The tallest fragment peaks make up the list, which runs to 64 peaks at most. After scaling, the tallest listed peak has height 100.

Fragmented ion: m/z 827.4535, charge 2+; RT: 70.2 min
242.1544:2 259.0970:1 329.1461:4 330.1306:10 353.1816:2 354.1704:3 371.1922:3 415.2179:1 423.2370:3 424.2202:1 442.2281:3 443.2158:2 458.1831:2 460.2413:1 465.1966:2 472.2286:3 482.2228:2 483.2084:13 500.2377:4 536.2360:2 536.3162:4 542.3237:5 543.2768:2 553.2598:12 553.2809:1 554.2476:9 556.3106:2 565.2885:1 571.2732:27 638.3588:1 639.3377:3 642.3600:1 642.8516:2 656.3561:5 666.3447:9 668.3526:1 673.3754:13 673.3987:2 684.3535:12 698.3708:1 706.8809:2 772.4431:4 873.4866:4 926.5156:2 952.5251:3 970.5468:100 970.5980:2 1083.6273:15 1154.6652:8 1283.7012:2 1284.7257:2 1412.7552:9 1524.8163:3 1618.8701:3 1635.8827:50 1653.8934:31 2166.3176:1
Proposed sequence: QLEEAIPTVHLFTR
P(correct): 0.99
Other contenders: none close
Chemical formula: C75H120N20O22 | Mass error: +2.3 ppm | Intensity explained: 77% | Observed mass: 1652.892 Da | Residues the ladder does not order: Q1-L2, F12-R14
Fragment matches:
242.1544 2 b2
259.0970 1 unknown
329.1461 4 unknown
330.1306 10 internal EEA
353.1816 2 b3-H2O
354.1704 3 b3-NH3
371.1922 3 b3
415.2179 1 unknown
423.2370 3 y3
424.2202 1 unknown
442.2281 3 unknown
443.2158 2 internal LEEA
458.1831 2 unknown
460.2413 1 unknown
465.1966 2 unknown
472.2286 3 unknown
482.2228 2 b4-H2O
483.2084 13 b4-NH3
500.2377 4 b4
536.2360 2 unknown
536.3162 4 y4
542.3237 5 y9(2+)
543.2768 2 a5
553.2598 12 b5-H2O
553.2809 1 unknown
554.2476 9 b5-NH3
556.3106 2 unknown
565.2885 1 unknown
571.2732 27 b5
638.3588 1 unknown
639.3377 3 unknown
642.3600 1 y11(2+)
642.8516 2 unknown
656.3561 5 y5-NH3
666.3447 9 b6-H2O
668.3526 1 unknown
673.3754 13 y5
673.3987 2 unknown
684.3535 12 b6
698.3708 1 y12-NH3(2+)
706.8809 2 y12(2+)
772.4431 4 y6
873.4866 4 y7
926.5156 2 unknown
952.5251 3 y8-H2O
970.5468 100 y8
970.5980 2 unknown
1083.6273 15 y9
1154.6652 8 y10
1283.7012 2 y11
1284.7257 2 unknown
1412.7552 9 y12
1524.8163 3 unknown
1618.8701 3 unknown
1635.8827 50 unknown
1653.8934 31 parent
2166.3176 1 unknown

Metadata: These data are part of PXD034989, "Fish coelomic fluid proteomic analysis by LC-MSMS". Peptides were produced with trypsin as the protease. Mass spectrometer: timsTOF Pro.